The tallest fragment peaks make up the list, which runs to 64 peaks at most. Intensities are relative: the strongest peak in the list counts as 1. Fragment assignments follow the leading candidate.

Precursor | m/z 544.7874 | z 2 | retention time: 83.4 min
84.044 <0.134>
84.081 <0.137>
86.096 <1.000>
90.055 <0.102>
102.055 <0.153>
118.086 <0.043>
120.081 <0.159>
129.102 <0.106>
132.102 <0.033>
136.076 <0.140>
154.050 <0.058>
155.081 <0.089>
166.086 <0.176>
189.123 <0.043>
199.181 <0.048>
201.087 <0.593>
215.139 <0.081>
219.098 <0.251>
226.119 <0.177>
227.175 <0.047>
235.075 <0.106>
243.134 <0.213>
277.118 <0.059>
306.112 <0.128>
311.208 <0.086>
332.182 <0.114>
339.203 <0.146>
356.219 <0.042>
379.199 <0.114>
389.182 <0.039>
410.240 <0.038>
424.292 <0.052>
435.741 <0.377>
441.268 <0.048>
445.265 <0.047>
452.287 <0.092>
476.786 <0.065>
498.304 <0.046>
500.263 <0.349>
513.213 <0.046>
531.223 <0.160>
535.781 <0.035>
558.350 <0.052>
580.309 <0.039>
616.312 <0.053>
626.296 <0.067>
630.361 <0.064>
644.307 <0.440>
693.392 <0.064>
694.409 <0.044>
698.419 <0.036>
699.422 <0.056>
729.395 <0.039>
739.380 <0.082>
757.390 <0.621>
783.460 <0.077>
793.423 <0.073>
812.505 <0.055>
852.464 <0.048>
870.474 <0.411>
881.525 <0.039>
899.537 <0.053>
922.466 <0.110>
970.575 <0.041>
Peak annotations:
90.055 y1+
219.098 y2+
332.182 y3+
445.265 y4+
558.350 y5+
783.460 y8+
235.075 b2+
306.112 b3+
531.223 b6+
644.307 b7+
757.390 b8+
870.474 b9+
201.087 y2-H2O+
513.213 b6-H2O+
580.309 b7-CH4SO+
626.296 b7-H2O+
693.392 b8-CH4SO+
739.380 b8-H2O+
852.464 b9-H2O+
616.312 a7+
729.395 a8+
535.781 precursor-H2O++
155.081 internal PG
199.181 internal LL-CO
215.139 internal LE-CO
226.119 internal APG
227.175 internal LL
243.134 internal LE
339.203 internal PGAL
356.219 internal LLE
452.287 internal PGALL
84.044 E-H2O immonium
86.096 L/I immonium
102.055 E immonium
Best match: SM[Oxidation]APGALLLEA, very strong, 99%
PTMs: oxidation on M2
Precursor mass error: +1.7 ppm
Bonds covered: 7 of 10
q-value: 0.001
Source protein: Vacuolar protein sorting-associated protein 16 homolog (VPS16, Q9H269)
Measured neutral mass: 1087.560 Da
Stretches of unproven order: S1-M2, P4-A6

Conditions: The biological material was derived from Homo sapiens. Recorded for this sample: run type: fraction series; strain: SK-N-MC expressing HLA-A*02:01; material: cells; health: Ewing sarcoma; treatment: interferon gamma; dose: 100 IU/mL; time: 24 h; extract: HLA class I peptides (bb7.2 immunoprecipitation); fraction: 8. Proteolytic digestion was not part of the sample preparation. Fragmentation: HCD; instrument: Orbitrap Fusion.